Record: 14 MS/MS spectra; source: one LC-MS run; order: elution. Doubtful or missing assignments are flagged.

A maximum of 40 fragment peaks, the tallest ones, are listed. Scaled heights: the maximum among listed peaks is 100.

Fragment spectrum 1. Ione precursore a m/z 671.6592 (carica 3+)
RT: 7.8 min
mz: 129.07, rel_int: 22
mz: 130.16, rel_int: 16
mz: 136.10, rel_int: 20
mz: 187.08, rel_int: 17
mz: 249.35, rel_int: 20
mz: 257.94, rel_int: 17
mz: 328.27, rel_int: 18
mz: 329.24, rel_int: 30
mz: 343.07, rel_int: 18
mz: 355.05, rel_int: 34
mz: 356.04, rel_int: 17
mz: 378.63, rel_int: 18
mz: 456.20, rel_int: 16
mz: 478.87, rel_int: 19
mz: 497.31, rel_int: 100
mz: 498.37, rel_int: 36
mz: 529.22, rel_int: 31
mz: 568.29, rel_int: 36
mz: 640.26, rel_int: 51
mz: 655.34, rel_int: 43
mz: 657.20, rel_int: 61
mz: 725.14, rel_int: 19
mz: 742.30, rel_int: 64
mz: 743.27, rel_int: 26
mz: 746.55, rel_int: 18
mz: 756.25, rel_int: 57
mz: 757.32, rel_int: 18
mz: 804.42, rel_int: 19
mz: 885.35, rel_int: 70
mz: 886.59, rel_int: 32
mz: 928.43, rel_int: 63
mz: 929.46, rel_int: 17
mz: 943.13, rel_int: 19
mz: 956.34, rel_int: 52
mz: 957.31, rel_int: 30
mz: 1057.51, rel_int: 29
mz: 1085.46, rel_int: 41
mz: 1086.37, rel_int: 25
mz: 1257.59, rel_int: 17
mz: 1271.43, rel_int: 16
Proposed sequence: RDQEQVEAEGESSAPPRK, probability 99%
Identified fragments: 129.07 a1 or y1-18 | 249.35 y4^2+ | 328.27 y6^2+ | 329.24 b5^2+ | 378.63 b6^2+ | 456.20 y9-17^2+ or y9-18^2+ | 478.87 b8^2+ | 497.31 y4 | 498.37 y4 M+1 | 529.22 b4 or y10^2+ | 568.29 y5 | 640.26 b5-17 | 655.34 y6 | 657.20 b5 | 742.30 y7 | 743.27 y7 M+1 | 756.25 b6 | 757.32 b6 M+1 | 885.35 b7 | 928.43 y9 | 929.46 y9 M+1 | 956.34 b8 | 957.31 b8 M+1 | 1057.51 y10 | 1085.46 b9 | 1086.37 b9 M+1 | 1257.59 y12 | 1271.43 b11

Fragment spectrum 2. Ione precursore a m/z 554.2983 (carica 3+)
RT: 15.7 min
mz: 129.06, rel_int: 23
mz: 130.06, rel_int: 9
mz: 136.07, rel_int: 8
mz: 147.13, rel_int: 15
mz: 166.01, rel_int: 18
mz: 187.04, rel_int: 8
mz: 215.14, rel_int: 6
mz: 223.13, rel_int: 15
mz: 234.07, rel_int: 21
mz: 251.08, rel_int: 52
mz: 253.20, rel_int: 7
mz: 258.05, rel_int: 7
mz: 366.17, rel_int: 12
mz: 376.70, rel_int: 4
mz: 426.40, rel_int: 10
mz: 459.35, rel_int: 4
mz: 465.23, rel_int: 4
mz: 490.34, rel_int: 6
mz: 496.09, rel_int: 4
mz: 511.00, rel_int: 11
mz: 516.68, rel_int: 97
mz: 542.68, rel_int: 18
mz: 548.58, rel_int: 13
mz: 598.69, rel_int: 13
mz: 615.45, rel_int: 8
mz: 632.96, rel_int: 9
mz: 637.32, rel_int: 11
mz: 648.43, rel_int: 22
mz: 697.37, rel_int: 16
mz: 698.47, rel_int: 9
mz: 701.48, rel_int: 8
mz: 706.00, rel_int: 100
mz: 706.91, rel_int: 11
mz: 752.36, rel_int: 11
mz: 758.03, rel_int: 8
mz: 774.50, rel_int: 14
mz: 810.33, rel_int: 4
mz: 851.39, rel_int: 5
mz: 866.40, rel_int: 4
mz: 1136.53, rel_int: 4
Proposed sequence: LHDVSEEVHRALQK, probability 99%
Identified fragments: 129.06 y1-18 | 147.13 y1 | 223.13 a2 | 251.08 b2 | 258.05 y2-17 | 366.17 b3 | 376.70 y6^2+ | 426.40 y7^2+ | 459.35 y4 | 465.23 b4 | 516.68 y13^3+ | 548.58 parent-18^3+ | 598.69 y10^2+ | 615.45 y5 | 637.32 b11^2+ | 648.43 y11^2+ | 706.00 y12^2+ | 752.36 y6 | 758.03 b13^2+ | 774.50 y13^2+ | 810.33 b7 | 851.39 y7

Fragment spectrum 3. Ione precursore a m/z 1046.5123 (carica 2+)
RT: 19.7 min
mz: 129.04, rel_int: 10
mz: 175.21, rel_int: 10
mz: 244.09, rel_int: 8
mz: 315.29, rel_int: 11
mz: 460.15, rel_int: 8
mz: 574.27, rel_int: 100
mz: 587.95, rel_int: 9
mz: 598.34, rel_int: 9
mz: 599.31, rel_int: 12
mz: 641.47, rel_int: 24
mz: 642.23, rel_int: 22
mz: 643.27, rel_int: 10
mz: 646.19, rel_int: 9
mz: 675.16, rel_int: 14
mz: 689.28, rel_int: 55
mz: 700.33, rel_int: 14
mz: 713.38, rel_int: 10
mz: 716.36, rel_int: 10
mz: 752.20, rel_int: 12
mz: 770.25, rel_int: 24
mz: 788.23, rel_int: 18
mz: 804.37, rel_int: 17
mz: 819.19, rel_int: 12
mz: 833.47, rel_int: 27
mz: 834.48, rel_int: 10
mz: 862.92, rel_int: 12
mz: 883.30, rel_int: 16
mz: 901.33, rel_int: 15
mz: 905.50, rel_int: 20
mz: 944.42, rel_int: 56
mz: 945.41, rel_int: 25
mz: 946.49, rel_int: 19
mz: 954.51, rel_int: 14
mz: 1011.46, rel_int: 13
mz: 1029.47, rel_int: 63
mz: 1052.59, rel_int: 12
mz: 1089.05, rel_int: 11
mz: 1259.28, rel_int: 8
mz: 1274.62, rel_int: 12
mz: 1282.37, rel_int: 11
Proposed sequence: no peptide assigned

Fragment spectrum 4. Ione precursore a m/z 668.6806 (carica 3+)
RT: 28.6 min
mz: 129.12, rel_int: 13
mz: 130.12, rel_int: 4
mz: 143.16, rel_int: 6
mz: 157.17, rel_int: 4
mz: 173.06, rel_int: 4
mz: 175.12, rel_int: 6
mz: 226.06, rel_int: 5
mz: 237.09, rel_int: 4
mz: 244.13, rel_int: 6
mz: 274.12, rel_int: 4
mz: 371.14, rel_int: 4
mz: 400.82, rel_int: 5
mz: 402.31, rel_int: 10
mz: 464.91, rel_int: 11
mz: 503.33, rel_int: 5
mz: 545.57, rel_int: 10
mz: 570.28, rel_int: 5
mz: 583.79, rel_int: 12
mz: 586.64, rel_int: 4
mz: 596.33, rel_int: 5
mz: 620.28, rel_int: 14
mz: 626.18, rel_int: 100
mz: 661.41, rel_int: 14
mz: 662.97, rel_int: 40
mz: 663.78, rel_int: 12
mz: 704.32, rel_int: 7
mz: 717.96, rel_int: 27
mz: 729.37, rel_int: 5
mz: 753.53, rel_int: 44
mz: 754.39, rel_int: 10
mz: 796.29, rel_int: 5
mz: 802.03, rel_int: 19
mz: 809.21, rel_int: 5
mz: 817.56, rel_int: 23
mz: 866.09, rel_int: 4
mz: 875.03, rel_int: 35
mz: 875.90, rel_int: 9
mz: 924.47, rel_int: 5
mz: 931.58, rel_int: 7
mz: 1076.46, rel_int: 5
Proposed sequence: AAIDKALSNNMTRDTLNR, probability 99%
Identified fragments: 143.16 b2 | 157.17 y1-18 | 175.12 y1 | 371.14 b4 | 402.31 y3 | 503.33 y4 | 545.57 y14^3+ | 570.28 b6 | 583.79 y15^3+ | 661.41 y11^2+ | 662.97 parent-18^3+ | 717.96 y12^2+ | 753.53 y13^2+ | 802.03 b15^2+ | 817.56 y14^2+ | 866.09 y15-18^2+ | 875.03 y15^2+ | 931.58 y16^2+

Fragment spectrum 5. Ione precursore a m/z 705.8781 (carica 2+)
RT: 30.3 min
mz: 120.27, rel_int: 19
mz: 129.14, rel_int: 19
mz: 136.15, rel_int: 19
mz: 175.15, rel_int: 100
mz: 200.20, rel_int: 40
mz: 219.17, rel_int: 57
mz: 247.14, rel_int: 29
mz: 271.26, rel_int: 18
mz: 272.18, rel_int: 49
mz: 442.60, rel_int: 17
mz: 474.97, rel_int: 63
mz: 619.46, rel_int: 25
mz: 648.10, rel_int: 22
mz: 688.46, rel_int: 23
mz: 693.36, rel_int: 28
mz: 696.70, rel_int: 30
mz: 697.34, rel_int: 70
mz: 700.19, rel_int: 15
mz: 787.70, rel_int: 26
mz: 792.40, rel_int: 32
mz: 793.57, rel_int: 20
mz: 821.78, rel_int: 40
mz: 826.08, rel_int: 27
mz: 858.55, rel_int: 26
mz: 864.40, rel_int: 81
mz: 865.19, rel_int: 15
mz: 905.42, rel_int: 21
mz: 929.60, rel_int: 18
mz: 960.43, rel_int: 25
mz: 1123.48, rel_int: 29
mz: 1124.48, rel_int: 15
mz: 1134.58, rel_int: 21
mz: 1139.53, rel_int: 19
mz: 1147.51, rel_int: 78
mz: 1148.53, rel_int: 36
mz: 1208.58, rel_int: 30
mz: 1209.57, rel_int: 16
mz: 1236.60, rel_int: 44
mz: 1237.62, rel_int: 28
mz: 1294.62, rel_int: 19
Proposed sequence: VFSERVNQYLR, probability 99%
Identified fragments: 136.15 imm Y | 175.15 y1 | 219.17 a2 | 247.14 b2 | 474.97 y7^2+ | 693.36 y5 | 697.34 parent-18^2+ | 792.40 y6 | 793.57 y6 M+1 | 960.43 b8 | 1123.48 b9 | 1124.48 b9 M+1 | 1236.60 b10 | 1237.62 b10 M+1 | 1294.62 y10-17

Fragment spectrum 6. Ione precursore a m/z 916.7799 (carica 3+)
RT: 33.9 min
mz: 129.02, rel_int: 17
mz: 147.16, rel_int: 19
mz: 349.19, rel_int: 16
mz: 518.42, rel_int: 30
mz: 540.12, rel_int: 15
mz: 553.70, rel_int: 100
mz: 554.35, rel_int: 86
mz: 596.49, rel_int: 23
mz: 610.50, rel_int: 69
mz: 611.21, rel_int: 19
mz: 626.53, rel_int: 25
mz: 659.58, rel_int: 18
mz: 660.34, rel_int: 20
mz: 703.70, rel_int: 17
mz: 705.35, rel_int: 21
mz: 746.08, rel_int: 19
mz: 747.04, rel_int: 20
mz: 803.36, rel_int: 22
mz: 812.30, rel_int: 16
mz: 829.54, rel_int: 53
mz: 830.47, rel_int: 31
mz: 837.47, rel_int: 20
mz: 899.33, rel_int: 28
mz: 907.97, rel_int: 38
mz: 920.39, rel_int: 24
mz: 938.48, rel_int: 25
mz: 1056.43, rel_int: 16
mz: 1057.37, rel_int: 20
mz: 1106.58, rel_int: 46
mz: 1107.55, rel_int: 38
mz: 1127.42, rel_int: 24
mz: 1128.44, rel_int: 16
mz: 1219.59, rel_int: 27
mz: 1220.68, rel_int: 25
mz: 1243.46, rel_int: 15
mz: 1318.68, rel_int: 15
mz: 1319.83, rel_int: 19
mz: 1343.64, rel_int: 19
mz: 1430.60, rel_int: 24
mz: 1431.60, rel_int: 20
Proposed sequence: LTHRLTDTPAIVSTDADEM(ox)STQMAK, probability 85%; or LTHRLTDTPAIVSTDADEMSTQM(ox)AK, probability 10%
Too few site-determining ions to place the modification firmly.
Identified fragments (best match): 129.02 y1-18 | 147.16 y1 | 349.19 y3 | 518.42 b9^2+ | 553.70 b10^2+ | 610.50 b11^2+ | 660.34 b12^2+ | 703.70 b13^2+ | 705.35 b6-17 | 812.30 y7 | 837.47 b7 | 920.39 b8-18 | 938.48 b8 | 1056.43 y9 | 1106.58 b10 | 1107.55 b10 M+1 | 1127.42 y10 | 1128.44 y10 M+1 | 1219.59 b11 | 1220.68 b11 M+1 | 1343.64 y12 | 1430.60 y13 | 1431.60 y13 M+1

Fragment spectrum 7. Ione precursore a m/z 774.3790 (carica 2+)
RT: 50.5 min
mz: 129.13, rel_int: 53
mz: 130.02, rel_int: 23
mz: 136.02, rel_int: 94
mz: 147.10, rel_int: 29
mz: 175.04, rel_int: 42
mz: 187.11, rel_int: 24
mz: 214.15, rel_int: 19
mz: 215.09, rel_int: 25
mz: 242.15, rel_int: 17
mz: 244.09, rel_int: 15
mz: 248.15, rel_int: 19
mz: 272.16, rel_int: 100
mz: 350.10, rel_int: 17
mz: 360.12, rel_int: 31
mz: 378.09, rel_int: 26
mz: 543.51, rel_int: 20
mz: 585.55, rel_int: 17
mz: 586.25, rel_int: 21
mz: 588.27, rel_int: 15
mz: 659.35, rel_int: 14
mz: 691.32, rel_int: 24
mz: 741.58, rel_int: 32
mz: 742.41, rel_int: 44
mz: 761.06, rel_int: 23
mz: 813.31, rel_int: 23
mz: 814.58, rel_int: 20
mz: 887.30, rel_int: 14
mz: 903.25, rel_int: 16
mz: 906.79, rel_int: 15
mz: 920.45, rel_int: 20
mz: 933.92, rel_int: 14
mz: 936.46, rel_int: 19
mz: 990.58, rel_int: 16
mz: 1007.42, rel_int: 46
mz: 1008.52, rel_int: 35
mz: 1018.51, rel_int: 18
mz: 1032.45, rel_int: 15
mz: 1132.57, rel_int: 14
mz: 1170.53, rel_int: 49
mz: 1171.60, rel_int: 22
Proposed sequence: (ac)-ATYYSNDFRAGLK, probability 99%
Identified fragments: 129.13 y1-18 | 136.02 imm Y | 147.10 y1 | 187.11 a2 | 215.09 b2 | 242.15 y2-18 | 350.10 a3 | 360.12 b3-18 | 378.09 b3 | 586.25 y10^2+ | 691.32 y6 | 742.41 b6 | 920.45 y8 | 1007.42 y9 | 1008.52 y9 M+1 | 1170.53 y10 | 1171.60 y10 M+1

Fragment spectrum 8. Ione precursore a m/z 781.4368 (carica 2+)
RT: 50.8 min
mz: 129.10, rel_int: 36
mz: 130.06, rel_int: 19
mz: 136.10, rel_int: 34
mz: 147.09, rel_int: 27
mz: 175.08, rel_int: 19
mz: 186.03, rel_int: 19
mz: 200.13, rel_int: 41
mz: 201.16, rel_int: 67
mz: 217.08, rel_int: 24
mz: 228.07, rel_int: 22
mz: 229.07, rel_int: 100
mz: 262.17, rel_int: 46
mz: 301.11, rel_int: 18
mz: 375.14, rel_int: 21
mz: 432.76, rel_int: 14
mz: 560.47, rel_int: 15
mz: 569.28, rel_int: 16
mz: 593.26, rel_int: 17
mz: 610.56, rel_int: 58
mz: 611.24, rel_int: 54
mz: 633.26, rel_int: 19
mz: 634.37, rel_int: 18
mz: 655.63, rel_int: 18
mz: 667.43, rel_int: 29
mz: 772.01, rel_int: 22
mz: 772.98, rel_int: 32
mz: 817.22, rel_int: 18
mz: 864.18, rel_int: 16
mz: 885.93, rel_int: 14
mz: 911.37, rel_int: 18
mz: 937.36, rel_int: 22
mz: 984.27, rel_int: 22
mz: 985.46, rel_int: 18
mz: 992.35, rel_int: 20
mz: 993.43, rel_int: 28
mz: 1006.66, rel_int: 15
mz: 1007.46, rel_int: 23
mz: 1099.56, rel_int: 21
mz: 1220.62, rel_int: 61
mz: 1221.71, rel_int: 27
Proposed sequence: unknown

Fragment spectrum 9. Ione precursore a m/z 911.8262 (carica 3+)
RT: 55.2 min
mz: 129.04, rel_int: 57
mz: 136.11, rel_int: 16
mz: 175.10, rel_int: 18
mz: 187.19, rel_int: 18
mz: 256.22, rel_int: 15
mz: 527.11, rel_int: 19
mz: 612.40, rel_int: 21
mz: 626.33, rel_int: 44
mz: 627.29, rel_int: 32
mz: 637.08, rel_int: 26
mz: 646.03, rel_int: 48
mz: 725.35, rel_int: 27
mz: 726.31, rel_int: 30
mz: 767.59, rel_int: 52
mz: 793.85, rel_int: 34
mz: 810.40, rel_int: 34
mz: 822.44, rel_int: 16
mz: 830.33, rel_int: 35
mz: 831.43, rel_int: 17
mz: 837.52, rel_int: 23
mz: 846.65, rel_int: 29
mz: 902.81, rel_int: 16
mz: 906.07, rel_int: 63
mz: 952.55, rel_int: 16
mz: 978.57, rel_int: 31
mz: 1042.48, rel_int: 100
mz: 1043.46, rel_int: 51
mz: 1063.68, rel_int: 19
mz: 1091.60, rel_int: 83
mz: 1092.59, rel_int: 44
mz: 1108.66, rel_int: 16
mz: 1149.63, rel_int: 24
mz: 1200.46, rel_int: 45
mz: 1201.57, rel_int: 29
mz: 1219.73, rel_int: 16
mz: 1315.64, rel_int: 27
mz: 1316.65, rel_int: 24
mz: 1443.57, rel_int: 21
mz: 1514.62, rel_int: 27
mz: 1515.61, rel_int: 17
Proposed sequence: ITGTARPLPAIKAQDGTPDWNLIER, probability 90%
Identified fragments: 175.10 y1 | 187.19 b4^2+ or a2 | 626.33 y5-18 | 637.08 b13-18^2+ | 646.03 b13^2+ | 767.59 b15^2+ | 810.40 b8 | 830.33 y6 | 831.43 y6 M+1 | 837.52 b17-18^2+ | 846.65 b17^2+ | 906.07 parent-18^3+ | 952.55 b19^2+ | 978.57 b10 | 1042.48 y8 | 1043.46 y8 M+1 | 1063.68 a11 | 1091.60 b11 | 1092.59 b11 M+1 | 1200.46 y10 | 1201.57 y10 M+1 | 1219.73 b12 | 1315.64 y11 | 1316.65 y11 M+1 | 1443.57 y12 | 1514.62 y13 | 1515.61 y13 M+1

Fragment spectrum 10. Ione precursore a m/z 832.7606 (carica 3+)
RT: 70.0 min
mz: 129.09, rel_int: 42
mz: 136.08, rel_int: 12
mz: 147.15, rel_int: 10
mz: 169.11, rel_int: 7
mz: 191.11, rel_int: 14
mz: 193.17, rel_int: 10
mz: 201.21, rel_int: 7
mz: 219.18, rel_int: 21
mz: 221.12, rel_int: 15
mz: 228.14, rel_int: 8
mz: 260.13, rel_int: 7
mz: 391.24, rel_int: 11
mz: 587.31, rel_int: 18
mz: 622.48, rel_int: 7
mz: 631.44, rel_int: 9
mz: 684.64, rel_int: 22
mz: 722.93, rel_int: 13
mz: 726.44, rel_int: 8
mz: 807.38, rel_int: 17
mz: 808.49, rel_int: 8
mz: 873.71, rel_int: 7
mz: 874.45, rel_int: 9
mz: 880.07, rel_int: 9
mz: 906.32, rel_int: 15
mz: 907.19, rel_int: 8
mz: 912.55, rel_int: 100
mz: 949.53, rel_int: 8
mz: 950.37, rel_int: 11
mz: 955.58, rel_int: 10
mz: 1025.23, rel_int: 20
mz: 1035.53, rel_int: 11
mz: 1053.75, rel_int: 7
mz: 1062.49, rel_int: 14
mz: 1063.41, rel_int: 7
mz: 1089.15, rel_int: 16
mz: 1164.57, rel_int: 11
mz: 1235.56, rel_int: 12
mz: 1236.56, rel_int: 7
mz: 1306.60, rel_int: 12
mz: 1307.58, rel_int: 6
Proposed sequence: GYVKDVDDGLKAAEEVGYPVMIK, probability 99%
Identified fragments: 129.09 y1-18 | 136.08 imm Y | 147.15 y1 | 193.17 a2 | 221.12 b2 | 260.13 y2 | 391.24 y3 | 587.31 y5 | 622.48 b12-18^2+ | 631.44 b12^2+ | 726.44 y20^3+ | 807.38 y7 | 808.49 y7 M+1 | 873.71 b17^2+ | 949.53 b9 | 955.58 b18^2+ | 1025.23 y19^2+ | 1035.53 y9 | 1053.75 b20^2+ | 1062.49 b10 | 1063.41 b10 M+1 | 1089.15 y20^2+ | 1164.57 y10 | 1235.56 y11 | 1236.56 y11 M+1 | 1306.60 y12 | 1307.58 y12 M+1

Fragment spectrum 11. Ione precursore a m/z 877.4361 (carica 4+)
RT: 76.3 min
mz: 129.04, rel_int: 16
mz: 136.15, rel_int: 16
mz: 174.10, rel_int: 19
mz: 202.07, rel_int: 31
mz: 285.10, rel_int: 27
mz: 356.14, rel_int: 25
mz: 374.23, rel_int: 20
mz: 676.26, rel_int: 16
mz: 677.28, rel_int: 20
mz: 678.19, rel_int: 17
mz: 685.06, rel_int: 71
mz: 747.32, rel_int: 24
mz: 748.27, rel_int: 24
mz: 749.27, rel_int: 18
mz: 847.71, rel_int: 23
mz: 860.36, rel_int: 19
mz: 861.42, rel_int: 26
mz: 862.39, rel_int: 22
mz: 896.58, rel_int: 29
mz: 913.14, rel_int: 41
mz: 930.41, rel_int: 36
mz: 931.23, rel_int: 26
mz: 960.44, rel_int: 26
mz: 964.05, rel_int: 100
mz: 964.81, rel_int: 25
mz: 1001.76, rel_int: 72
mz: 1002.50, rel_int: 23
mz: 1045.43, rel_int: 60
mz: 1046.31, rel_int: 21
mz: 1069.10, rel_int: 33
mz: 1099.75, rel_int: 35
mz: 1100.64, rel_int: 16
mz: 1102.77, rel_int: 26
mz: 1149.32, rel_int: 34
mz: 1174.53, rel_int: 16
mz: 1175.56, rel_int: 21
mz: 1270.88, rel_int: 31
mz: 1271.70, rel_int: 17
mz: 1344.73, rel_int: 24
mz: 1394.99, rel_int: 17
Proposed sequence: NSTAMLTTFNEVNMKPIMDLRKQYGEAFEK, probability 90%
Identified fragments: 129.04 y1-18 | 136.15 imm Y | 174.10 a2 | 202.07 b2 | 285.10 b3-18 | 356.14 b4-18 | 374.23 b4 | 685.06 y11^2+ | 847.71 y21^3+ | 896.58 y22^3+ | 913.14 y15^2+ | 930.41 y23^3+ | 964.05 y24^3+ | 1001.76 y25^3+ | 1045.43 y26^3+ | 1069.10 y27^3+ | 1099.75 y18^2+ or y9 | 1102.77 y28^3+ | 1149.32 y19^2+ | 1270.88 y21^2+ | 1394.99 y23^2+

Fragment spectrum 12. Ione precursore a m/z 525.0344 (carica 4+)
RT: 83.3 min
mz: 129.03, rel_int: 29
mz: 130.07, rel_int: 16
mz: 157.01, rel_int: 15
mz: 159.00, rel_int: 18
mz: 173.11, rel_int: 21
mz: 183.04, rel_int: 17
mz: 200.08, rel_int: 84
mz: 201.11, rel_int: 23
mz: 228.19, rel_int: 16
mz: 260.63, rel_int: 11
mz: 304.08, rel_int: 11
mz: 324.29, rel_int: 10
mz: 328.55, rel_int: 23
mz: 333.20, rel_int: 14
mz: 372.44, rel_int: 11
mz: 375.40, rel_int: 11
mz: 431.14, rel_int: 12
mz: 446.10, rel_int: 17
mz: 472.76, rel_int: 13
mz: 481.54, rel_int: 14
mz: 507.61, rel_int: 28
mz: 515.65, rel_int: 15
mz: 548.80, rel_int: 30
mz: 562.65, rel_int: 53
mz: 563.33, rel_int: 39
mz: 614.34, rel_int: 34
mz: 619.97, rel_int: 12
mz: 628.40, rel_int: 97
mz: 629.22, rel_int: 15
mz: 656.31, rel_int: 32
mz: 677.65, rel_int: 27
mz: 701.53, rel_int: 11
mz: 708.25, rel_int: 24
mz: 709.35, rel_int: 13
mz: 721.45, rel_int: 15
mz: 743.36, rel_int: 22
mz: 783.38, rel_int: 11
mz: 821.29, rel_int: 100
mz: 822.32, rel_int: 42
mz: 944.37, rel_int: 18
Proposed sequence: RFMDRVVGYMVSPLLWK, probability 99%
Identified fragments: 129.03 a1 or y1-18 | 159.00 imm W | 304.08 b2 | 333.20 y2 | 372.44 y6^2+ | 446.10 y3 | 481.54 b8^2+ or b12^3+ | 562.65 b9^2+ | 628.40 b10^2+ | 656.31 y5 | 677.65 b11^2+ | 721.45 b12^2+ | 743.36 y6

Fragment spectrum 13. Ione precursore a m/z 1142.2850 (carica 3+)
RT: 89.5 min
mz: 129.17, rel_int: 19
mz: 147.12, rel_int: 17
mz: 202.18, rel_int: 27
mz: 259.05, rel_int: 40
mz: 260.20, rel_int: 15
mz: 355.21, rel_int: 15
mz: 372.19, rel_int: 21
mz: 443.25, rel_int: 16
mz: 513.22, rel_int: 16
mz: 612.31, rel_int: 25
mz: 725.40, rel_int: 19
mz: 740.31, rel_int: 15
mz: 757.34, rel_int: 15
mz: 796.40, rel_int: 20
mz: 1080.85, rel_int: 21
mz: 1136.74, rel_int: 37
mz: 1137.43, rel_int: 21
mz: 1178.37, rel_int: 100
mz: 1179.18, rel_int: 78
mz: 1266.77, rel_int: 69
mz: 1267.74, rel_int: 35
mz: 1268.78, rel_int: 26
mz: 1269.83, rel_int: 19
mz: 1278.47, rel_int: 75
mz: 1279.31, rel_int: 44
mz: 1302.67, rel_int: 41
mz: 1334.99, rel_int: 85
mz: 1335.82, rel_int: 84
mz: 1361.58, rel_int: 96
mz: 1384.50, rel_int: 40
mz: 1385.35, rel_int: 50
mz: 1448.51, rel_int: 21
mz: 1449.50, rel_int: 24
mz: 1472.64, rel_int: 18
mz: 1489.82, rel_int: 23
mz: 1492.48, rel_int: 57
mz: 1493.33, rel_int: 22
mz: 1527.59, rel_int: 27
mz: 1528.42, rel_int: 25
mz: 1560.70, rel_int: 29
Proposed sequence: NSGLASQVISLPPFQVDLSRRELSINDEVIK, probability 90%
Identified fragments: 129.17 y1-18 | 147.12 y1 | 202.18 b2 | 259.05 b3 | 355.21 b4-17 | 372.19 b4 | 443.25 b5 | 513.22 b6-17 | 740.31 b8-17 | 757.34 b8 | 1080.85 y18^2+ | 1178.37 y20^2+ | 1278.47 y22^2+ | 1334.99 y23^2+ | 1384.50 y24^2+ | 1448.51 y25^2+ | 1527.59 y27^2+

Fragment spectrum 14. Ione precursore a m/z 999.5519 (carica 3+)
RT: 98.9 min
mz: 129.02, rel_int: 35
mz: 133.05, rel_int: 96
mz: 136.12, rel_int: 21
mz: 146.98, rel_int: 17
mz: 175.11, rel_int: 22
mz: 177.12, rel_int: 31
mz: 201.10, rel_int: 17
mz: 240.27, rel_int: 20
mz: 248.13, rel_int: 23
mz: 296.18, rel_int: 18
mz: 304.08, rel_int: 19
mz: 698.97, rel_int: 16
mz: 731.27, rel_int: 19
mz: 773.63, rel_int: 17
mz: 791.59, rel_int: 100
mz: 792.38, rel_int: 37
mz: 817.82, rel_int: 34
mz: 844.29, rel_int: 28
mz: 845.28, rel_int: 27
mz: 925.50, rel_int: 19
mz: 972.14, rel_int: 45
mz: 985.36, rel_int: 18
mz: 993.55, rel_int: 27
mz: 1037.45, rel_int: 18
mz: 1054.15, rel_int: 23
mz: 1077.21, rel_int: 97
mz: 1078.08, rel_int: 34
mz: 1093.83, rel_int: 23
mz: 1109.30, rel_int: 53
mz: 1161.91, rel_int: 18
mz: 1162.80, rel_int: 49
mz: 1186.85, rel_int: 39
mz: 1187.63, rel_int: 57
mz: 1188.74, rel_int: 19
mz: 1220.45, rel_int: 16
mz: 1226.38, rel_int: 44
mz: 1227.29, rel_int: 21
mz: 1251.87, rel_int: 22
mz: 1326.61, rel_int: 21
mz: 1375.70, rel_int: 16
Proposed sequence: TDSIEKGLPIPVVITVYADRSFTFVTK, probability 90%
Identified fragments: 129.02 y1-18 | 136.12 imm Y | 146.98 y1 | 248.13 y2 | 304.08 b3 | 731.27 b7 | 773.63 b15-18^2+ | 817.82 y22^3+ | 844.29 b8 | 972.14 y17^2+ | 985.36 y8 | 993.55 parent-18^3+ | 1037.45 b10-17 | 1077.21 y19^2+ | 1161.91 y21^2+ | 1226.38 y22^2+ | 1251.87 b23^2+ | 1375.70 b25^2+

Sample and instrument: Cleaved with trypsin. Instrument: Orbitrap Fusion; fragmentation: HCD. MS2 resolution: low (0.5 m/z tolerance).